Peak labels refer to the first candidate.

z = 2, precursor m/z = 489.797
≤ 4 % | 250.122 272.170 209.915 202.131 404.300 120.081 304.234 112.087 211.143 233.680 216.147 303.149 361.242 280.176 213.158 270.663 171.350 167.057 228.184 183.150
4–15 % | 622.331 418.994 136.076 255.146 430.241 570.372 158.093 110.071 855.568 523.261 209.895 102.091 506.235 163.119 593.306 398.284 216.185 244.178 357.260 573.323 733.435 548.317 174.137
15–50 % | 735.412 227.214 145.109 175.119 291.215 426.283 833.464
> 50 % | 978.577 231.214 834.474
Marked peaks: 735.412 (y6), 145.109 (intact tag), 175.119 (y1), 622.331 (y5), 136.076 (immonium Y), 570.372 (b4), 158.093 (y1-NH3), 523.261 (y4), 506.235 (y4-NH3), 216.185 (a1), 244.178 (b1), 357.260 (b2), 733.435 (b5), 112.087 (immonium R-NH3)
Putative peptide: (itraq4)-VLVNYAR, 99%
Elemental formula: C42[13C]3H75N12[15N]O11; Theoretical neutral mass: 977.5780 Da; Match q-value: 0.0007; Precursor neutral mass: 977.579 Da; Order taken from the database: none

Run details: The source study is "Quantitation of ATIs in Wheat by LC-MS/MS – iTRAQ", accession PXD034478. Organisms in this study: Triticum aestivum and Triticum turgidum subsp. durum. Conditions of this sample: material: wholemeal flour (grain); extract: total extractable protein (50% 1-propanol, Tris-HCl, DTT), tryptic peptides; itraq mix: control cultivar (114, 116) and ATI-silenced line (115, 117). Proteolysis: trypsin. The spectra were recorded on Q Exactive HF.